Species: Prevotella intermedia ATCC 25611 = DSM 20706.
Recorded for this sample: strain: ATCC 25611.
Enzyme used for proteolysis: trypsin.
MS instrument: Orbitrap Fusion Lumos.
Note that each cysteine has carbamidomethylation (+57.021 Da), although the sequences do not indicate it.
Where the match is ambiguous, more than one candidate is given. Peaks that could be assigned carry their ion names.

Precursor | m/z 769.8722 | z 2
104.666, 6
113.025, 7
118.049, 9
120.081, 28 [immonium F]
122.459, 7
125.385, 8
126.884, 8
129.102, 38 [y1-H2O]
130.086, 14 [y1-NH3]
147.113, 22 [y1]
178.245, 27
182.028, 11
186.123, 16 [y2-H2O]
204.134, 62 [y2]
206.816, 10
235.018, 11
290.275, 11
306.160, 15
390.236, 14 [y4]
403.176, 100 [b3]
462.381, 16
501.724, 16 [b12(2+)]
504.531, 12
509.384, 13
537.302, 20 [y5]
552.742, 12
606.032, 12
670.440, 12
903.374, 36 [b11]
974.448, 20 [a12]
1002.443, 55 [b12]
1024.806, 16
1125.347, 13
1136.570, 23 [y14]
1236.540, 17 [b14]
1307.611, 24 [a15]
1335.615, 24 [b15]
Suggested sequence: RMN[Deamidated]GGAGSGGGVFSVGK [0.90]
Mods: deamidation on N3
Elemental formula: C63H103N21O22S
Monoisotopic mass: 1537.7307 Da
Precursor mass error: -0.6 ppm
Bonds covered: 7 of 16
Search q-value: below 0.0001
Precursor neutral mass: 1537.730 Da